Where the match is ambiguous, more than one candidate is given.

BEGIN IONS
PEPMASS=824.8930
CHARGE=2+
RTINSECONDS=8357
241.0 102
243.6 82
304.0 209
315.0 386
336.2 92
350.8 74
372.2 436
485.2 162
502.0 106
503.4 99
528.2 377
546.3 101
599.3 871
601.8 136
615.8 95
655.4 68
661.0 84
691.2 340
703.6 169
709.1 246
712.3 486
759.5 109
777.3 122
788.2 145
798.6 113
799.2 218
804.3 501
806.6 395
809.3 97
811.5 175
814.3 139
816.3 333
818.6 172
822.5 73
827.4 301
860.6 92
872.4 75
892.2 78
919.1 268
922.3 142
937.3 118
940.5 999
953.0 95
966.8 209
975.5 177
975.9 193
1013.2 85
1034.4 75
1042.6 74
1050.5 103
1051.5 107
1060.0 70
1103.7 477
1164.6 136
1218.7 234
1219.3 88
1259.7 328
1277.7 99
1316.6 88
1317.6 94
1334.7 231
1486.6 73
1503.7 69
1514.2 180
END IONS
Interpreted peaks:
315.0,y3 +PAK
372.2,y4 +G
485.2,y5 +L
599.3,y6 +N
712.3,y7 +I
827.4,y8 +D
940.5,y9 +I
1103.7,y10 +Y
1218.7,y11 +D
546.3,b5
709.1,b6 +Y
822.5,b7 +I
937.3,b8 +D
1050.5,b9 +I
1164.6,b10 +N
1277.7,b11 +L
1334.7,b12 +G
528.2,b5-H2O
691.2,b6-H2O
804.3,b7-H2O
1316.6,b12-H2O
1317.6,b12-NH3
816.3,precursor-H2O 2+
Match: ELGMDYIDINLGPAK
Est. probability: 99%
Theoretical neutral mass: 1647.8178 Da | Precursor error: -28.1 ppm | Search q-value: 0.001 | Source protein: MetH: 5-methyltetrahydrofolate corrinoid/iron-sulfur protein methyltransferase (metH, K0NKT0) | Protein positions: 41-55 | Protein's organism: Desulfobacula toluolica | Precursor neutral mass: 1647.771 Da | Residues whose order the peaks leave open: E1-M4, P13-K15

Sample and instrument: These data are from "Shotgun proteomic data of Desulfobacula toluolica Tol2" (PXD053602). Sample origin: Desulfobacula toluolica Tol2. Recorded for this sample: strain: Tol2; material: cells. Digestion enzyme: trypsin. The mass spectrometer was Bruker Daltonics amaZon series. Fragment m/z values are accurate only to about 0.5.